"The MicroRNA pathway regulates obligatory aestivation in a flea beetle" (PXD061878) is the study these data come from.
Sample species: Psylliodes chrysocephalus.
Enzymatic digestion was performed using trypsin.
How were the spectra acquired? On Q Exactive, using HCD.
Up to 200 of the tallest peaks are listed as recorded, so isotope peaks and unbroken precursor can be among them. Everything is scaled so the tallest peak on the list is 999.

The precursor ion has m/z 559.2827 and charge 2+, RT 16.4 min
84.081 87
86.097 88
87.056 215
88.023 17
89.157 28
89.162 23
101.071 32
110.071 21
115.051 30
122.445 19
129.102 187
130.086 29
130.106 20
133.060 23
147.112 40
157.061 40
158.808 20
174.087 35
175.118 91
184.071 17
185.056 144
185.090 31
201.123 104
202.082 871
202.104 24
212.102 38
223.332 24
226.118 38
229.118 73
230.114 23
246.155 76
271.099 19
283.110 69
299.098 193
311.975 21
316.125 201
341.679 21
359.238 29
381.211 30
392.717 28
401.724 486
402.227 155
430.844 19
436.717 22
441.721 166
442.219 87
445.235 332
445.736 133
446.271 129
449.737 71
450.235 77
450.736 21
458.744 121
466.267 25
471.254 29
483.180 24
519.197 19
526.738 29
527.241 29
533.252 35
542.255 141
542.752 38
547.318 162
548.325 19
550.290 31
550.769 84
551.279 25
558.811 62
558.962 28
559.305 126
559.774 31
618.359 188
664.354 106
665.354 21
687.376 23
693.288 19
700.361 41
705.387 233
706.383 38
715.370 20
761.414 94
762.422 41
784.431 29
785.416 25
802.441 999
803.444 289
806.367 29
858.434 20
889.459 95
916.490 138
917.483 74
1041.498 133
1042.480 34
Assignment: SNNPSATSLAR
P(correct): 99%
Molecular formula: C44H76N16O18 | Backbone bonds with an ion: 9 of 10 | Source protein: non-specific serine/threonine protein kinase (PSYICH_LOCUS4557, A0A9P0CR31) | Protein positions: 8544-8554
Fragment assignments:
86.097,imm(L/I)
87.056,imm(N)
174.087,a2
175.118,y1
184.071,b2-H2O
185.056,b2-NH3
185.090,internal PS
201.123,internal SL
202.082,b2
212.102,internal NP
246.155,y2
299.098,b3-NH3
316.125,b3
359.238,y3
392.717,y8-H2O++
401.724,y8++
402.227,y8++ 13C
446.271,y4
449.737,y9-H2O++
450.235,y9-NH3++
450.736,y9-NH3++ 13C
458.744,y9++
483.180,b5-NH3
547.318,y5
548.325,y5 13C
550.769,precursor-NH3++
618.359,y6
687.376,y7-H2O
705.387,y7
784.431,y8-H2O
785.416,y8-NH3
802.441,y8
803.444,y8 13C
916.490,y9